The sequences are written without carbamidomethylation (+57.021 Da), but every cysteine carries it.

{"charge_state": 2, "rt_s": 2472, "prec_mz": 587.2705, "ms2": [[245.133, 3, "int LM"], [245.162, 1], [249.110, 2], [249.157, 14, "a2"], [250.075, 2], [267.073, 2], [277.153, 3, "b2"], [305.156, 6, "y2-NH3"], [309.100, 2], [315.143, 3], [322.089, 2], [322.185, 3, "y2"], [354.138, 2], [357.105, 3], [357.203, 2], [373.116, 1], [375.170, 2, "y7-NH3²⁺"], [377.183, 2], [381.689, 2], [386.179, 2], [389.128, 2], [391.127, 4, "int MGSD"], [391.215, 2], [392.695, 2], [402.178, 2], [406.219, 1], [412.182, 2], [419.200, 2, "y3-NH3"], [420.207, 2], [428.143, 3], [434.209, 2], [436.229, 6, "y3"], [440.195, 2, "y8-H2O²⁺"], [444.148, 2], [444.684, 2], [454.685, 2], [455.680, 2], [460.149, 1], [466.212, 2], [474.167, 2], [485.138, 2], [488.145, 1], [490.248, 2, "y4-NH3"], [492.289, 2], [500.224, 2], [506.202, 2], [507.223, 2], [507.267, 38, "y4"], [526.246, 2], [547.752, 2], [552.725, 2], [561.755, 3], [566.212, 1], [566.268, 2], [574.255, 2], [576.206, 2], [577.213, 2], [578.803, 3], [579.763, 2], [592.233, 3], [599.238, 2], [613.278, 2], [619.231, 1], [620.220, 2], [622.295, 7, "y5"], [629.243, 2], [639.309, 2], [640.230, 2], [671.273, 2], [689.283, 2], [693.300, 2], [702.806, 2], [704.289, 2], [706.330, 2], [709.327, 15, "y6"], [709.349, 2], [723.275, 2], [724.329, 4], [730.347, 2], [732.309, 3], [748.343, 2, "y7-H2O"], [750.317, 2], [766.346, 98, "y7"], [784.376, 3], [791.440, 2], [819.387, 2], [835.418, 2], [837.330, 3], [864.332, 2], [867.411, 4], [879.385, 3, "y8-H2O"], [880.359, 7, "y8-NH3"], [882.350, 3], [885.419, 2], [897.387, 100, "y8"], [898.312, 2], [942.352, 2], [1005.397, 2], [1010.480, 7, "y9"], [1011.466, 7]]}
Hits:
#1 YLMGSDANFR [99%]
Theoretical neutral mass: 1172.5284 Da; Backbone bonds with an ion: 8 of 9; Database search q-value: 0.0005; Measured neutral mass: 1172.526 Da

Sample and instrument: Enzymatic digestion was performed using trypsin. MS used: timsTOF Pro.